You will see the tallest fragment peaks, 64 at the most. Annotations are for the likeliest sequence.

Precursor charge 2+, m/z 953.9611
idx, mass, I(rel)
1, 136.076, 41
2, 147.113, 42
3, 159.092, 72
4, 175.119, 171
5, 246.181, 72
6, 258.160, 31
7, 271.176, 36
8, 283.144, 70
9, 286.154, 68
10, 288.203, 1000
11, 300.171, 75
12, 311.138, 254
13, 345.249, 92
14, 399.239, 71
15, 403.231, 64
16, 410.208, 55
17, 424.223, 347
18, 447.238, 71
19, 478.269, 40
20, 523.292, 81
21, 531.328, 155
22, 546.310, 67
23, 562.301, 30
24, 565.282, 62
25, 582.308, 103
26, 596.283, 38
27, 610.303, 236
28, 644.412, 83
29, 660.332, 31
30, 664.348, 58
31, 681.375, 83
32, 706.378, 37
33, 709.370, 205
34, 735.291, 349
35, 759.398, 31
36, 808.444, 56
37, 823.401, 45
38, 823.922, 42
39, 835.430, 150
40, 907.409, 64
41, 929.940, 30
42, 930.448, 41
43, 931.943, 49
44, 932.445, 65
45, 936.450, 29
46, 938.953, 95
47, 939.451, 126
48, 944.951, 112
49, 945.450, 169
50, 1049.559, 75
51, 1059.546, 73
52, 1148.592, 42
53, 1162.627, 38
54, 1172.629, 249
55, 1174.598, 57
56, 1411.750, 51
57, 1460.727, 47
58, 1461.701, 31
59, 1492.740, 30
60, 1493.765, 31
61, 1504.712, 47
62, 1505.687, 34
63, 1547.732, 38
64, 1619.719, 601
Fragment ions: 175.119 [y1]; 288.203 [y2]; 403.231 [y3]; 660.332 [y5]; 759.398 [y6]; 1059.546 [y9]; 1172.629 [y10]; 735.291 [b8]; 1619.719 [b16]; 271.176 [y2-NH3]; 944.951 [prec-H2O²⁺]; 945.450 [prec-NH3²⁺]
Possible identities:
  SSSPAPADIAQTVQEDLR, carrying a sodium ion in place of a proton (+21.982 Da) at an undetermined site	low, 40%

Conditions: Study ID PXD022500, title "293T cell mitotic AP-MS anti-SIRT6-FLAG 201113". Sample organism: Homo sapiens. Conditions of this sample: strain: HEK293T; material: cells; treatment: paclitaxel (mitotic arrest); time: mitosis; medium: DMEM with 10% fetal bovine serum; extract: anti-FLAG immunoprecipitation, in-gel digest. The protease used was trypsin. Measured on Q Exactive HF (HCD).